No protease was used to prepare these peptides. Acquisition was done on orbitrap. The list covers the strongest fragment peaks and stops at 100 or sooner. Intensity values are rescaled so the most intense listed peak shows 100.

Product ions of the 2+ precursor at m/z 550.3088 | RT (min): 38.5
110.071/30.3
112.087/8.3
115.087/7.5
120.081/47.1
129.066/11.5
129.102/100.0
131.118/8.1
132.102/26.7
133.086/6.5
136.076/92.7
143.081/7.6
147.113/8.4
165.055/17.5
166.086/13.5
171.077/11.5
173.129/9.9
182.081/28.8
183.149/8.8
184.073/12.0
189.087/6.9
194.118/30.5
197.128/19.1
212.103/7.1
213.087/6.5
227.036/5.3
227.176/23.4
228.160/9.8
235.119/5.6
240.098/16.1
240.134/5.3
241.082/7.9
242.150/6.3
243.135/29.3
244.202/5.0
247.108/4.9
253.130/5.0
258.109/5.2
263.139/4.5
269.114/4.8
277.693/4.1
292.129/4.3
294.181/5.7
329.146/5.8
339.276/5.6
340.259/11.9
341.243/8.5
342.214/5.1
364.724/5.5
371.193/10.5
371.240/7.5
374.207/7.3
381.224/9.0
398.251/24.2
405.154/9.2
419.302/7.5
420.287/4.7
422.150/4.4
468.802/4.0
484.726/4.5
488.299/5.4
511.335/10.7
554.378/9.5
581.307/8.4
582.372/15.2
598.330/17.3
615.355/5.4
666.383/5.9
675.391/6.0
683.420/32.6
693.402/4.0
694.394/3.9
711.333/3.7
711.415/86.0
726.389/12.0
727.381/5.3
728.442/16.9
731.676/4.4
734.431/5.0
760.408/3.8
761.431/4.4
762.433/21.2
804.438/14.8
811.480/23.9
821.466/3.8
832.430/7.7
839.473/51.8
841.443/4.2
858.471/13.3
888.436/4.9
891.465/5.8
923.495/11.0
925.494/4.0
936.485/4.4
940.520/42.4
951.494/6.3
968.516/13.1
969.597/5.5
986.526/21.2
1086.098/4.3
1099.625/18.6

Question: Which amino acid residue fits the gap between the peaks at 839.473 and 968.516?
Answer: The spacing comes out at 129.043. That corresponds to glutamate (E), residue mass 129.043.

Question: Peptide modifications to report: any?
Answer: Negative.

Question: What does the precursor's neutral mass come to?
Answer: The m/z less the proton mass (1.00728), all multiplied by 2, is 1098.603 Da.

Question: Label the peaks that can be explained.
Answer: imm. R-NH3 at 112.087, y1 at 132.102, b2 at 242.150, y2-H2O at 243.135, int AEQ at 329.146, y3-H2O at 371.193, b3-NH3 at 381.224, b3 at 398.251, b4 at 511.335, a5 at 554.378, b5 at 582.372, a6 at 683.420, b6-H2O at 693.402, b6-NH3 at 694.394, b6 at 711.415, a7 at 811.480, b7-H2O at 821.466, b7 at 839.473, y7-NH3 at 841.443, y7 at 858.471, a8 at 940.520, b8-NH3 at 951.494, b8 at 968.516, y8 at 986.526

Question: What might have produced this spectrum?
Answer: IQRIAEQEL
Conf.: 99%